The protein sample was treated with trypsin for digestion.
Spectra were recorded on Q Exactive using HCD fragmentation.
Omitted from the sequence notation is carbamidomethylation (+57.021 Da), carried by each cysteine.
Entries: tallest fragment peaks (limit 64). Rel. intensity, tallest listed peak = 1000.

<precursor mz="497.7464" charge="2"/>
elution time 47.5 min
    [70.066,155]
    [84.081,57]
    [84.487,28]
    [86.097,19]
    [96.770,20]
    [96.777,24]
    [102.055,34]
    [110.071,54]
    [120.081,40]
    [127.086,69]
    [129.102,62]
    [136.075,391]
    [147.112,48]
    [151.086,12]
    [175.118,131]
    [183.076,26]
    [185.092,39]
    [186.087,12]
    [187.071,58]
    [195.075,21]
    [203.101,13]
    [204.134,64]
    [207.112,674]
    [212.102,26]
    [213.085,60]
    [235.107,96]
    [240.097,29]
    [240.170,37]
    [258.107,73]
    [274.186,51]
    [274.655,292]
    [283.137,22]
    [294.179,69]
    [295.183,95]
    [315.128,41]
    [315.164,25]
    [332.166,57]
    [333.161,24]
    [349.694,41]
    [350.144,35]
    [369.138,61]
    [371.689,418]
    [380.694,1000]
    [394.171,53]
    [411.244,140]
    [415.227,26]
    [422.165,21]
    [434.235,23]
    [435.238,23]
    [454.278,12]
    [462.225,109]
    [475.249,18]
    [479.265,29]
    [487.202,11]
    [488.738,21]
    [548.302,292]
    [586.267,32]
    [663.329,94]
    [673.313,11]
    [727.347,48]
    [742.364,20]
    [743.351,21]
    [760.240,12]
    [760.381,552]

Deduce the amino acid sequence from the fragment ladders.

Precursor m/z = 497.7464, charge = 2+, neutral mass = 993.478 Da.

From a start of water plus a proton (19.018), the y ions read from the C-terminal end:
y1 175.118: +156.100 = R
y2 274.186: +99.068 = V
y3 411.244: +137.058 = H
y4 548.302: +137.058 = H
y5 663.329: +115.027 = D
y6 760.381: +97.052 = P
Going from the last y ion to the whole peptide (MH+): 234.10 = tentatively A + Y, or F + S, or H + P, order unknown

These singly charged ions give only part of the sequence: (234.10 Da)PDHHVR.

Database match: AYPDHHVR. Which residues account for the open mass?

- AY: calculated 234.100, observed 234.10
Peptide mass: 993.478 Da (calculated).

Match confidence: 99%
Peak identities: 70.066 (immonium P), 110.071 (immonium H), 136.075 (immonium Y), 175.118 (y1), 185.092 (internal PD-28), 207.112 (a2), 213.085 (internal PD), 235.107 (b2), 274.186 (y2), 274.655 (y4^2), 350.144 (internal PDH), 371.689 (y6-18^2), 380.694 (y6^2), 411.244 (y3), 462.225 (y7^2), 487.202 (internal PDHH), 488.738 (parent-18^2), 548.302 (y4), 586.267 (internal PDHHV), 663.329 (y5), 742.364 (y6-18), 743.351 (y6-17), 760.381 (y6)